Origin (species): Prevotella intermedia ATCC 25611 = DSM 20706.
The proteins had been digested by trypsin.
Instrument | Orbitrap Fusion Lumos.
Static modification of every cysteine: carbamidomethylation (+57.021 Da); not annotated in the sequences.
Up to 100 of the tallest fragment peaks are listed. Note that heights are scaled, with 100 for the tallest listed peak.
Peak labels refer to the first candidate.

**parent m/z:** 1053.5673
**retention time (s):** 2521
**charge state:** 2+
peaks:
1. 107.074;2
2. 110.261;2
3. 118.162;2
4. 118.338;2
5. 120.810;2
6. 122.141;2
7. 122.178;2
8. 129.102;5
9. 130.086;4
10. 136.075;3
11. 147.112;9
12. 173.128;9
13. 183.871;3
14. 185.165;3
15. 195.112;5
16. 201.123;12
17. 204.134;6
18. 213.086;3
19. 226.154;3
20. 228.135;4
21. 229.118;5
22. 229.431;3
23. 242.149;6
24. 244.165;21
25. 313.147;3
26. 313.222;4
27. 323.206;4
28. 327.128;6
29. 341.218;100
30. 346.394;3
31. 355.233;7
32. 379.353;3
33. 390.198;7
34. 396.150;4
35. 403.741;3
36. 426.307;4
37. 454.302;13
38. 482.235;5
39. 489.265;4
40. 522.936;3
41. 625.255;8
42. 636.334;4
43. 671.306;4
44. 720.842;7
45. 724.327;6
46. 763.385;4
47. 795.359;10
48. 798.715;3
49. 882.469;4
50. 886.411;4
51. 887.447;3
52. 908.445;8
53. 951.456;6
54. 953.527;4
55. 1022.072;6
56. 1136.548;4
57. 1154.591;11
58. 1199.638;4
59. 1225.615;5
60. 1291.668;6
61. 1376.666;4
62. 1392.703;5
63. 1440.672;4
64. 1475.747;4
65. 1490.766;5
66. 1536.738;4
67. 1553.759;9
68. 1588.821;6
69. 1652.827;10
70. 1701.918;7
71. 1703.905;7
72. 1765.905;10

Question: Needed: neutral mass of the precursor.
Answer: 2105.120 Da, from (m/z − 1.00728) × 2.

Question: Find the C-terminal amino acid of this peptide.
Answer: K, that is, lysine.

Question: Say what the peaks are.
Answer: 147.11 y(1)+, 244.17 y(2)+, 1291.67 y(12)+, 1392.70 y(13)+, 341.22 b(4)+, 454.30 b(5)+, 1154.59 b(11)+, 1440.67 b(14)+, 720.84 b(14)++, 1553.76 b(15)+, 1652.83 b(16)+, 1765.91 b(17)+, 129.10 y(1)-H2O+, 130.09 y(1)-NH3+, 226.15 y(2)-H2O+, 1475.75 y(14)-CH4SO+, 1588.82 y(15)-CH4SO+, 1701.92 y(16)-CH4SO+, 323.21 b(4)-H2O+, 1536.74 b(15)-NH3+, 185.17 a(2)+, 313.22 a(4)+, 426.31 a(5)+, 195.11 int. PP, 228.14 int. VGA, 242.15 int. GAL, 355.23 int. GALI

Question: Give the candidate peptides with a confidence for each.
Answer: LVGALIM[Oxidation]THSDDNGLVLPPK (99%)

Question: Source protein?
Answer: Proline--tRNA ligase (proS, A0A2M8M3A4), residues 280 to 299.

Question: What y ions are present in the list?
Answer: y1, y2, y12 and y13.

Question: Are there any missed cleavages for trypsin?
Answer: Missed cleavages: none.

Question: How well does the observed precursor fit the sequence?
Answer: The error is +0.5 ppm, given a calculated m/z of 1053.5668.